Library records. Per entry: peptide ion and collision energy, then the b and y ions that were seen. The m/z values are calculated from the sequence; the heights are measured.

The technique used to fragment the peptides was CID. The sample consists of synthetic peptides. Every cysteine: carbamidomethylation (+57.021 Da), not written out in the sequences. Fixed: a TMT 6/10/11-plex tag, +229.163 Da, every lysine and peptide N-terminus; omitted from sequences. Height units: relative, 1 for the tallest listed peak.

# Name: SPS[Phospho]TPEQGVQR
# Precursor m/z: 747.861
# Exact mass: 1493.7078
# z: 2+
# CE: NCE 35
303.1775  0.070 y(2)
317.2022  0.630 b(1)
402.2459  0.040 y(3)
407.2143  0.020 y(7)(2+)
414.2550  0.170 b(2)
459.2674  0.140 y(4)
541.2373  0.050 y(9)(2+)
581.2534  0.120 b(3)
587.3260  0.480 y(5)
589.7637  0.110 y(10)(2+)
682.3010  0.170 b(4)
716.3686  0.270 y(6)
813.4213  0.900 y(7)
908.3964  0.530 b(6)
914.4690  1.000 y(8)
1036.4550  0.110 b(7)
1081.4674  0.670 y(9)
1178.5201  0.380 y(10)
1192.5448  0.040 b(9)
1320.6034  0.070 b(10)

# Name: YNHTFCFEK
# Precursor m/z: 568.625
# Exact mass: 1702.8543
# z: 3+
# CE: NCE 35
188.6415  0.010 y(1)(2+)
322.6713  0.230 b(3)(2+)
326.6970  0.010 y(3)(2+)
373.1952  0.590 b(4)(2+)
376.2757  0.680 y(1)
393.2336  0.030 b(1)
406.7123  0.200 y(4)(2+)
446.7294  0.210 b(5)(2+)
480.2466  0.130 y(5)(2+)
505.3183  0.850 y(2)
507.2765  0.270 b(2)
526.7447  0.520 b(6)(2+)
530.7704  0.110 y(6)(2+)
599.2999  0.060 y(7)(2+)
600.2789  0.200 b(7)(2+)
644.3354  0.370 b(3)
652.3867  1.000 y(3)
656.3213  0.100 y(8)(2+)
664.8002  0.400 b(8)(2+)
745.3831  0.170 b(4)
812.4174  0.830 y(4)
892.4515  0.100 b(5)
959.4858  0.320 y(5)
1060.5334  0.020 y(6)

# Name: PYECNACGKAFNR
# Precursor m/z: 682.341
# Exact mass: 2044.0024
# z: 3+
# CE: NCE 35
289.1619  0.050 y(2)
432.7663  0.040 y(5)(2+)
436.2303  0.070 y(3)
461.2770  0.110 y(6)(2+)
490.2863  0.130 b(2)
507.2674  0.130 y(4)
541.2924  0.110 y(7)(2+)
576.8109  0.270 y(8)(2+)
619.3289  0.630 b(3)
633.8323  0.150 y(9)(2+)
713.8477  0.700 y(10)(2+)
769.8784  0.480 b(9)(2+)
778.3690  0.240 y(11)(2+)
779.3596  0.130 b(4)
805.3970  0.360 b(10)(2+)
859.9006  0.260 y(12)(2+)
864.5253  0.040 y(5)
878.9312  0.310 b(11)(2+)
893.4025  0.190 b(5)
921.5468  0.210 y(6)
935.9526  1.000 b(12)(2+)
964.4396  0.130 b(6)
1081.5774  0.060 y(7)
1124.4702  0.060 b(7)
1152.6145  0.010 y(8)
1181.4917  0.010 b(8)
1426.6881  0.010 y(10)
1718.7941  0.010 y(12)

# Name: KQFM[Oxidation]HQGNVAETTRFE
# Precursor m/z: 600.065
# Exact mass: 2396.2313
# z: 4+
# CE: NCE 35
295.1288  0.010 y(2)
382.8880  0.020 b(5)(3+)
425.5742  0.170 b(6)(3+)
427.2061  0.010 y(7)(2+)
444.5813  0.070 b(7)(3+)
451.2299  0.040 y(3)
476.7404  0.060 y(8)(2+)
482.5956  0.600 b(8)(3+)
505.2989  0.070 b(4)(2+)
512.5684  0.020 y(13)(3+)
515.6185  1.000 b(9)(3+)
533.7618  0.090 y(9)(2+)
539.2975  0.510 b(10)(3+)
552.2776  0.110 y(4)
561.5912  0.050 y(14)(3+)
562.2725  0.010 y(10)(2+)
573.8284  0.250 b(5)(2+)
582.3117  0.350 b(11)(3+)
587.4281  0.040 b(1)
615.9943  0.030 b(12)(3+)
626.3018  0.020 y(11)(2+)
637.8576  0.040 b(6)(2+)
653.3253  0.190 y(5)
666.3683  0.040 b(7)(2+)
701.7105  0.020 b(14)(3+)
715.4867  0.020 b(2)
723.3898  0.100 b(8)(2+)
750.7333  0.060 b(15)(3+)
772.9240  0.080 b(9)(2+)
782.3679  0.320 y(6)
808.4426  0.060 b(10)(2+)
853.4050  0.390 y(7)
872.9639  0.010 b(11)(2+)
952.4734  0.050 y(8)
1066.5164  0.020 y(9)
1123.5378  0.050 y(10)
1125.5963  0.010 b(15)(2+)

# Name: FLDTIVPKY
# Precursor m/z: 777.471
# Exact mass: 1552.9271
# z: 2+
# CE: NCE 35
377.2386  0.130 b(1)
490.3227  0.100 b(2)
539.3391  0.030 y(2)
605.3496  0.760 b(3)
636.3918  1.000 y(3)
686.9338  0.270 b(8)(2+)
706.3973  0.160 b(4)
735.4603  0.290 y(4)
819.4814  0.340 b(5)
848.5443  0.070 y(5)
918.5498  0.580 b(6)
949.5920  0.490 y(6)
1064.6189  0.120 y(7)
1177.7030  0.100 y(8)

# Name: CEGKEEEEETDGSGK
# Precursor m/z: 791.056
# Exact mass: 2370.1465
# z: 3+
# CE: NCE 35
376.2757  0.030 y(1)
390.2009  0.040 b(1)
433.2972  0.060 y(2)
467.2650  0.030 b(4)(2+)
519.2435  0.070 b(2)
520.3292  0.060 y(3)
531.7863  0.110 b(5)(2+)
576.2649  0.040 b(3)
577.3507  0.610 y(4)
596.3076  0.160 b(6)(2+)
660.8289  0.220 b(7)(2+)
692.3776  0.100 y(5)
725.3502  0.330 b(8)(2+)
840.3954  0.080 b(10)(2+)
898.4517  1.000 y(12)(2+)
922.4679  0.080 y(7)
926.4196  0.110 b(12)(2+)
969.9356  0.050 b(13)(2+)
991.4838  0.060 y(14)(2+)
998.4463  0.040 b(14)(2+)
1051.5105  0.050 y(8)
1062.5654  0.040 b(5)
1180.5531  0.050 y(9)
1309.5957  0.030 y(10)
1794.8104  0.010 b(11)

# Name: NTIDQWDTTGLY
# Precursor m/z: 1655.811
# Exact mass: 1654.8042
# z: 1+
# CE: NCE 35
558.3448  0.060 b(3)
673.3718  0.690 b(4)
801.4304  0.250 b(5)
987.5097  0.220 b(6)
1102.5366  0.900 b(7)
1203.5844  0.200 b(8)
1304.6320  0.260 b(9)
1361.6534  0.370 b(10)
1474.7375  1.000 b(11)

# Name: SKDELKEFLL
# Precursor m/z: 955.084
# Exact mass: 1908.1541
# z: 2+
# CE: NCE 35
674.4601  0.040 b(2)
694.9395  0.160 b(6)(2+)
759.4608  0.510 b(7)(2+)
789.4871  0.480 b(3)
796.9868  0.030 y(9)(2+)
832.9949  1.000 b(8)(2+)
878.5549  0.100 y(5)
889.5370  0.610 b(9)(2+)
918.5297  0.090 b(4)
991.6389  0.100 y(6)
1031.6138  0.050 b(5)
1120.6815  0.290 y(7)
1235.7085  0.050 y(8)
1592.9663  0.020 y(9)

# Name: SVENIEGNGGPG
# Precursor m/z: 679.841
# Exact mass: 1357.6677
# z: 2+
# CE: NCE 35
230.1135  0.110 y(3)
287.1350  0.080 y(4)
317.2022  0.010 b(1)
401.1779  0.030 y(5)
416.2707  0.040 b(2)
458.1994  0.170 y(6)
545.3132  0.080 b(3)
587.2420  0.210 y(7)
659.3562  0.110 b(4)
700.3260  0.050 y(8)
772.4402  0.330 b(5)
814.3690  0.040 y(9)
901.4828  0.450 b(6)
943.4116  0.040 y(10)
958.5043  0.070 b(7)
1072.5472  0.220 b(8)
1129.5687  0.170 b(9)
1186.5901  1.000 b(10)